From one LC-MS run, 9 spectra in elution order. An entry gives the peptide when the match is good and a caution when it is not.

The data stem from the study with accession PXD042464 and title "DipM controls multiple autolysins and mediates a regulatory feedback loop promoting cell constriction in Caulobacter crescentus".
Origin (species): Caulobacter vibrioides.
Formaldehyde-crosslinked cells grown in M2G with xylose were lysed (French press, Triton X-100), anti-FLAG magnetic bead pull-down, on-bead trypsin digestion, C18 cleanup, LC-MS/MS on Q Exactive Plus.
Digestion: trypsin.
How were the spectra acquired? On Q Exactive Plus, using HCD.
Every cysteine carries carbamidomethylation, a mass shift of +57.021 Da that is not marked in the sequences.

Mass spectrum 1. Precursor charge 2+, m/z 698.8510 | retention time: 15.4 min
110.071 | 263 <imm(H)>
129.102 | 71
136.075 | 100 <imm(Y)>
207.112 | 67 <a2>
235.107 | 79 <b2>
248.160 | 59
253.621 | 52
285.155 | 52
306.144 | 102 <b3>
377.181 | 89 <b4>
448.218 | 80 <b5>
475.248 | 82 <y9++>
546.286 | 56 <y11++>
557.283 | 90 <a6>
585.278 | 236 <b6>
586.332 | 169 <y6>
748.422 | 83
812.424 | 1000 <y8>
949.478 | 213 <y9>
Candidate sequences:
1) AYAAAHPEGPISGR (0.90)
Calculated mass: 1395.6895 Da
Bond coverage: 6 of 13
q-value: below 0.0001
From protein: Metal-dependent hydrolase (CCNA_00695, A0A0H3C7L1)
Species: Caulobacter vibrioides

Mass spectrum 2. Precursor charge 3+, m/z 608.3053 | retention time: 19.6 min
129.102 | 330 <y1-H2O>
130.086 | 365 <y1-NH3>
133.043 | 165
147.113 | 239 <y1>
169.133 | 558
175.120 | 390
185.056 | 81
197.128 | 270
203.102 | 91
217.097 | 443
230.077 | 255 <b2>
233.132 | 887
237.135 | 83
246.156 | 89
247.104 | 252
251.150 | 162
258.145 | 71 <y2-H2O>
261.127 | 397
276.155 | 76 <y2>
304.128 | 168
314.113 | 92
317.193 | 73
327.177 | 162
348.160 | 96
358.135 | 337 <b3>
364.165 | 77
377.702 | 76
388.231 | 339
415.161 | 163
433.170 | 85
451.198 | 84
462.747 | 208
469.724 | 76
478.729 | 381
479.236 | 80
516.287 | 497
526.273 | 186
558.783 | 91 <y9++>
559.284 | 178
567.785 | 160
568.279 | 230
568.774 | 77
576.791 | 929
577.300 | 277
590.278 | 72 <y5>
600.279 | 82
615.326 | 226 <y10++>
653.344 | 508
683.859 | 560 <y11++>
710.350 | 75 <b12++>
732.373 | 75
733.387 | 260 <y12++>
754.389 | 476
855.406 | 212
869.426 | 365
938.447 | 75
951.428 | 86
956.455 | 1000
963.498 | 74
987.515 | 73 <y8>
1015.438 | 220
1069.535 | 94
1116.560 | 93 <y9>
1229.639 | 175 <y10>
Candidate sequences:
1) DNQVHLEQLRADQEK (0.99)
Calculated mass: 1821.8969 Da
Bond coverage: 10 of 14
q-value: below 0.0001
From protein: Chemoreceptor McpA (mcpA, Q00986)
Species: Caulobacter vibrioides

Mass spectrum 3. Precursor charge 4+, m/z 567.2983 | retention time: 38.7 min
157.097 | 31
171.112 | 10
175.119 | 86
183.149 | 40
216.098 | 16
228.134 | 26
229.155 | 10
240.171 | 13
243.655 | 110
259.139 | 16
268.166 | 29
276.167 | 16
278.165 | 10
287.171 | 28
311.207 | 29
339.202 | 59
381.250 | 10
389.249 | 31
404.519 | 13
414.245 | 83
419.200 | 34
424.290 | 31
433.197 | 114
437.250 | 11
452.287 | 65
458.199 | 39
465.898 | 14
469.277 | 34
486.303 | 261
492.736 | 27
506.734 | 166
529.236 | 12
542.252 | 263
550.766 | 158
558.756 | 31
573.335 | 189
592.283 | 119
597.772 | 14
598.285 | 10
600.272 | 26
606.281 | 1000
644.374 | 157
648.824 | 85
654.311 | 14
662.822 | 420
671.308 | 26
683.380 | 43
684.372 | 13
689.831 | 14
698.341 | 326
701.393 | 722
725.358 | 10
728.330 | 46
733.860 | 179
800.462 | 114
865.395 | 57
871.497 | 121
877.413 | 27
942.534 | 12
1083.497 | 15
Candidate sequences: none found

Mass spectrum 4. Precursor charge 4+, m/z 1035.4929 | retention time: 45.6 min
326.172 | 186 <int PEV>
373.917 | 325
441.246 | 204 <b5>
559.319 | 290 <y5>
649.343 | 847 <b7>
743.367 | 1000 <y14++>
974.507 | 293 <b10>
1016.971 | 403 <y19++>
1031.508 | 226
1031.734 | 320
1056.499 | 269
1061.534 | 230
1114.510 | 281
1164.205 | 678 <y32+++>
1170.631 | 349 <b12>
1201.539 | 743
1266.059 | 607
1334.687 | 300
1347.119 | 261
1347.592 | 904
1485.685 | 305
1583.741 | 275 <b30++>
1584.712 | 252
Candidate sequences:
1) AAVQAAHPEVPVYIYESSGHGFNNDGRPDSDLADAELAR (0.60)

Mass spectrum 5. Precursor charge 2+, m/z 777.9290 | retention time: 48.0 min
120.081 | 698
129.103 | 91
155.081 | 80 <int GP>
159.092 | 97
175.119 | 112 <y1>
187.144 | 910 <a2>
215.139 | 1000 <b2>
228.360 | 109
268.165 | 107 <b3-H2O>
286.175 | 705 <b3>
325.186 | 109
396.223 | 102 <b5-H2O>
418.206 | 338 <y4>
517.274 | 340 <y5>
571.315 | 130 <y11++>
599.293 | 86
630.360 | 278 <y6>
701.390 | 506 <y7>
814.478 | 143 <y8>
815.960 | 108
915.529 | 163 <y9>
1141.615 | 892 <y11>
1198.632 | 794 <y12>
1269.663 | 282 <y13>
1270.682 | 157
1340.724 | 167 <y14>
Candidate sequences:
1) TLAAGPETLALVGGER (0.99)
Calculated mass: 1553.8413 Da
Bond coverage: 11 of 15
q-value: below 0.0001
From protein: Glycosyl transferase family protein (CCNA_00502, A0A0H3C700)
Species: Caulobacter vibrioides

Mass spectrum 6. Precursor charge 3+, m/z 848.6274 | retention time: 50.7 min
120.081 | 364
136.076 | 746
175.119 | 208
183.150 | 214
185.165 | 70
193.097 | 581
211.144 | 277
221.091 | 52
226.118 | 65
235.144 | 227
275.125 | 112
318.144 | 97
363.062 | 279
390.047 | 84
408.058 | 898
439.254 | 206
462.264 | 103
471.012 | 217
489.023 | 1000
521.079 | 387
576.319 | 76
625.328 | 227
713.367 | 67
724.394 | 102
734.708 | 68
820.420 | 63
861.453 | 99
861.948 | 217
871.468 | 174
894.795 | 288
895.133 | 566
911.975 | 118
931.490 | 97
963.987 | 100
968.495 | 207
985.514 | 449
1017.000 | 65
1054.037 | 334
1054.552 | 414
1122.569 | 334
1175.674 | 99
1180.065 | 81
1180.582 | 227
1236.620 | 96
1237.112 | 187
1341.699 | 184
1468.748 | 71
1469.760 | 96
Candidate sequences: none found

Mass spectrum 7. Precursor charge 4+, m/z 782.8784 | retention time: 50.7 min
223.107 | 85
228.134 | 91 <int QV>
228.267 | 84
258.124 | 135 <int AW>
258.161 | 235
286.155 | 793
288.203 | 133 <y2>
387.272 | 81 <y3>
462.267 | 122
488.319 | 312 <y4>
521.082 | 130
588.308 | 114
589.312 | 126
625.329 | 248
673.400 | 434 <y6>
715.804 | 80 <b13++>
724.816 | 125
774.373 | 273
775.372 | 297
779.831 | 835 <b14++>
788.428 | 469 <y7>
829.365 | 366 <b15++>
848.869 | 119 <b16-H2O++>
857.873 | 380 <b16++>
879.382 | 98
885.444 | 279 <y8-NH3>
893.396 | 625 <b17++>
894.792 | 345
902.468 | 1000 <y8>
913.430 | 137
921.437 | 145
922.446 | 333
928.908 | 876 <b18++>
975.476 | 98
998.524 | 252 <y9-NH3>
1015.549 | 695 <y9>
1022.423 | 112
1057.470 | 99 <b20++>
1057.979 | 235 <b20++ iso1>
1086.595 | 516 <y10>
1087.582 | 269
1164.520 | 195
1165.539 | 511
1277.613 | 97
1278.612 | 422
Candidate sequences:
1) YEDHDAYGAHTLGQVGAAWALNDNATVLR (0.99)
Calculated mass: 3127.4748 Da
Bond coverage: 14 of 28
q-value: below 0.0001
From protein: Vitamin B12 receptor (CCNA_01826, A0A0H3C7I0)
Species: Caulobacter vibrioides

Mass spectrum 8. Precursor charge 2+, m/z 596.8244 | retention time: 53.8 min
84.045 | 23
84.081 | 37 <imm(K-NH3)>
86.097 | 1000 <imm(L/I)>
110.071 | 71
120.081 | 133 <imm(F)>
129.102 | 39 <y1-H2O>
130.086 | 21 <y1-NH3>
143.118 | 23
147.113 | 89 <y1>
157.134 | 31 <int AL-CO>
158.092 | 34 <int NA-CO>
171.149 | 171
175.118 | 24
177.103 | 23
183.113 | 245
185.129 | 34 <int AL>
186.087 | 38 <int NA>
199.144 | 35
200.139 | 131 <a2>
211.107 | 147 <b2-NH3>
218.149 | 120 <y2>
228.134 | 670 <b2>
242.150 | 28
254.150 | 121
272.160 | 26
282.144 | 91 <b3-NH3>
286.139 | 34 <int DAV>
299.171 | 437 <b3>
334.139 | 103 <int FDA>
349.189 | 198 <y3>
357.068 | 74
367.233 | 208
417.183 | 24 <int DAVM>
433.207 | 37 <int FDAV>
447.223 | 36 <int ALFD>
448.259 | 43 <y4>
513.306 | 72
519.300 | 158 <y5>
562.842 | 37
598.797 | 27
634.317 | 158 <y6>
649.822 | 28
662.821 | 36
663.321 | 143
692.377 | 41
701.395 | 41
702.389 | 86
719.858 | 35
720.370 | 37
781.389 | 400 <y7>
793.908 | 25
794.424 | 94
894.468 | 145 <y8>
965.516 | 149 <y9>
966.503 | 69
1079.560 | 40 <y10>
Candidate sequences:
1) LNALFDAVMAK (0.99)
Calculated mass: 1191.6322 Da
Bond coverage: 10 of 10
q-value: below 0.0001
From protein: Conserved hypothetical cytosolic protein (CCNA_01139, A0A0H3C6K4)
Species: Caulobacter vibrioides

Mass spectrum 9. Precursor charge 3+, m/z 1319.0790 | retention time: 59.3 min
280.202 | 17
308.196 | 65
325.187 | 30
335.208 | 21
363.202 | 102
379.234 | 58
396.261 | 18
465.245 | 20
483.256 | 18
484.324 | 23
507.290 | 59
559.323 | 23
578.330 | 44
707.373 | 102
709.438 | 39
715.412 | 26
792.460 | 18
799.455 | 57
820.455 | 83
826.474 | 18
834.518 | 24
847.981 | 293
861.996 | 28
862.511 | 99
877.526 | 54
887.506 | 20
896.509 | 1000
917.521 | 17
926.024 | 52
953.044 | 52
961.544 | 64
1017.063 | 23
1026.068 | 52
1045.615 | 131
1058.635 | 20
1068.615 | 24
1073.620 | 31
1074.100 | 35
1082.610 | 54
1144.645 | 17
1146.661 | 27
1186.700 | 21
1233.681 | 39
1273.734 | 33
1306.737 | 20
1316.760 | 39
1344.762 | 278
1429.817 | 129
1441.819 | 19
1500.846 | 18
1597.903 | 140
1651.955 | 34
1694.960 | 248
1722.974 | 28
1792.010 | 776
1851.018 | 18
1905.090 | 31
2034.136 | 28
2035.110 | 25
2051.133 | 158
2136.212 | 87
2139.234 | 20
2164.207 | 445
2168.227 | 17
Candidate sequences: no reliable match